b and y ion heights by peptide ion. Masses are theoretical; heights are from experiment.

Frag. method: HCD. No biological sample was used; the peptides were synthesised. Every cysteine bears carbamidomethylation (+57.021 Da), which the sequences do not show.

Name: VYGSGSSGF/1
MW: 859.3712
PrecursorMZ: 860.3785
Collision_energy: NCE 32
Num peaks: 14
166.086 59 y1
223.108 66 y2
263.139 100 b2
310.140 75 y3
320.160 63 b3
407.193 15 b4
454.193 28 y5
464.214 16 b5
541.225 27 y6
551.246 11 b6
598.247 60 y7
638.278 4 b7
695.299 6 b8
761.310 38 y8

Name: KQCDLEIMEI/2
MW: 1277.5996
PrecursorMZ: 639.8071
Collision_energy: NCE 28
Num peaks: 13
132.102 39 y1
261.145 11 y2
387.676 7 b6^2+
392.185 15 y3
444.218 11 b7^2+
509.738 5 b8^2+
532.218 6 b4
574.260 5 b9^2+
645.302 13 b5
774.345 53 b6
887.429 100 b7
1018.470 61 b8
1147.512 23 b9

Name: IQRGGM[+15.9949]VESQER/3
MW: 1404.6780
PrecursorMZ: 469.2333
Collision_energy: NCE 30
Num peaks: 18
175.119 15 y1
242.150 3 b2
256.651 1 b5^2+
260.130 1 y4^2+
304.162 7 y2
330.168 24 b6^2+
379.703 4 b7^2+
432.220 11 y3
444.224 3 b8^2+
512.294 11 b5
519.252 100 y4
582.775 20 y10^2+
646.804 72 y11^2+
648.295 63 y5
659.329 43 b6
747.363 22 y6
758.398 13 b7
887.440 2 b8

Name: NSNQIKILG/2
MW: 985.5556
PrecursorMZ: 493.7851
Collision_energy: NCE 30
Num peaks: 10
189.123 56 y2
202.082 60 b2
430.302 34 y4
444.184 29 b4
543.386 37 y5
557.268 46 b5
671.445 15 y6
685.363 31 b6
785.488 18 y7
798.447 100 b7

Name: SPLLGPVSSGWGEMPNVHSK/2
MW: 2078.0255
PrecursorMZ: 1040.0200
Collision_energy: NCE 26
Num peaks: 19
298.176 80 b3
371.204 40 y3
411.260 80 b4
468.282 80 b5
664.403 40 b7
681.368 80 y6
806.383 60 y15^2+
812.408 40 y7
834.894 100 y16^2+
891.436 80 y17^2+
923.451 40 b18^2+
947.978 40 y18^2+
998.472 40 y9
1241.573 20 y11
1328.605 40 y12
1398.672 40 b14
1415.637 40 y13
1611.758 40 y15
1668.780 60 y16

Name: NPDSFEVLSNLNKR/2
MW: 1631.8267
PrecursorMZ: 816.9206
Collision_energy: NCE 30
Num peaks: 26
175.119 21 y1
212.103 31 b2
303.214 5 y2
327.130 12 b3
414.162 21 b4
417.257 12 y3
472.288 3 y8^2+
530.341 9 y4
536.809 2 y9^2+
561.230 6 b5
610.343 6 y10^2+
644.384 22 y5
653.859 31 y11^2+
690.273 26 b6
711.373 23 y12^2+
731.416 79 y6
759.899 76 y13^2+
789.341 19 b7
844.500 100 y7
902.425 5 b8
943.568 68 y8
989.457 2 b9
1072.611 69 y9
1219.679 41 y10
1306.711 43 y11
1421.738 17 y12